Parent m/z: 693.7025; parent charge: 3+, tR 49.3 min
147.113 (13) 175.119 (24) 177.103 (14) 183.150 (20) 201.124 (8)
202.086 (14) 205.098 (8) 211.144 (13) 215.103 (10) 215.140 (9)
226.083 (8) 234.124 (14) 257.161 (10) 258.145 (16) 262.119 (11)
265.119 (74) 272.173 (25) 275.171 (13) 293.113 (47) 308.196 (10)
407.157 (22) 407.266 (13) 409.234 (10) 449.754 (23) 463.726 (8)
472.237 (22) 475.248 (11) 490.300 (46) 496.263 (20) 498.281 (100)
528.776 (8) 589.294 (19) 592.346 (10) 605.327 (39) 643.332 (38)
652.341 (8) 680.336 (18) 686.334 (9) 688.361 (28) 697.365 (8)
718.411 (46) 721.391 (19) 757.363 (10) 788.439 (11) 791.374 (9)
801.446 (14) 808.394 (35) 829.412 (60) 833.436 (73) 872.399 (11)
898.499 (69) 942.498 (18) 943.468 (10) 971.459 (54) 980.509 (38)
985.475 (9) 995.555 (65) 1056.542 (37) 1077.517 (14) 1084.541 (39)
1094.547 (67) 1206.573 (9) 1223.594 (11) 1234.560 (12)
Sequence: VDLTNHQYLPPIVNAEQK (99%)
Elemental formula: C93H147N25O29
Theoretical neutral mass: 2078.0797 Da
Error: +2.9 ppm
Bond coverage: 12 of 17
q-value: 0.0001
Measured neutral mass: 2078.086 Da
Residues whose order the peaks leave open: V1-D2, L3-H6, A15-E16
Annotated peaks: 147.11 y1, 275.17 y2, 475.25 y4, 589.29 y5, 688.36 y6, 801.45 y7, 898.50 y8, 449.75 y8²⁺, 995.56 y9, 498.28 y9²⁺, 215.10 b2, 680.34 b6, 808.39 b7, 971.46 b8, 1084.54 b9, 257.16 y2-H2O, 258.15 y2-NH3, 791.37 b7-NH3, 652.34 a6, 943.47 a8, 1056.54 a9, 308.20 int(LPP), 407.27 int(PPIV), 592.35 int(PPIVNA)

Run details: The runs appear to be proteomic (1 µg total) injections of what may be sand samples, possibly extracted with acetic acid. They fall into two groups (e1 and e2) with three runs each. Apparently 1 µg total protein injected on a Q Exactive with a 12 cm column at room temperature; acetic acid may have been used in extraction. Proteolytic enzyme: trypsin. Spectra were acquired by HCD fragmentation.